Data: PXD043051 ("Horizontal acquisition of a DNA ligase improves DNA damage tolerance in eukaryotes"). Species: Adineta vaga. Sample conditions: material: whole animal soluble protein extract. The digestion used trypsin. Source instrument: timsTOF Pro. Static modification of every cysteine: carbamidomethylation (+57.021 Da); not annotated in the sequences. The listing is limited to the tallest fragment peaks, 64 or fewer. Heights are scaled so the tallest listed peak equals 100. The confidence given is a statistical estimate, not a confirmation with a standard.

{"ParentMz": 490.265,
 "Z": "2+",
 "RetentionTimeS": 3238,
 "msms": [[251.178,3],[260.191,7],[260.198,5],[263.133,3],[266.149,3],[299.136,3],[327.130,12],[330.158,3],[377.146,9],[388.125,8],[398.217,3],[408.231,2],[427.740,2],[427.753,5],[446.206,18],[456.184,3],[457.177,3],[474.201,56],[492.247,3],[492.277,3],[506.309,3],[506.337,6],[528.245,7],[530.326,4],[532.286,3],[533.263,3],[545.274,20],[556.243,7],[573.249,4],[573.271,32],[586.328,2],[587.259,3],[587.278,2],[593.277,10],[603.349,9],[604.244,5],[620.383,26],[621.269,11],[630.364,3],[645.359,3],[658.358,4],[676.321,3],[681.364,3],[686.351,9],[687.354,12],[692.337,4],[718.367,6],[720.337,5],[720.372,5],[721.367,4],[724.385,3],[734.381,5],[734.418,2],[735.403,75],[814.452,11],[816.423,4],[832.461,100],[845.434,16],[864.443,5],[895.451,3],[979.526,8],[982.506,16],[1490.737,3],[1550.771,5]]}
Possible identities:
1) FPDNFVLK | 99%
Mods: none
Molecular formula: C48H70N10O12
Theoretical neutral mass: 978.5175 Da
Intensity explained: 65%
Labelled peaks: 260.198 is y2 | 327.130 is internal PDN | 377.146 is internal DNF | 446.206 is a4 | 457.177 is b4-NH3 | 474.201 is b4 | 506.337 is y4 | 573.271 is internal PDNFV | 593.277 is a5 | 603.349 is y5-NH3 | 604.244 is b5-NH3 | 620.383 is y5 | 621.269 is b5 | 686.351 is internal PDNFVL | 720.337 is b6 | 735.403 is y6 | 814.452 is y7-H2O | 832.461 is y7 | 979.526 is parent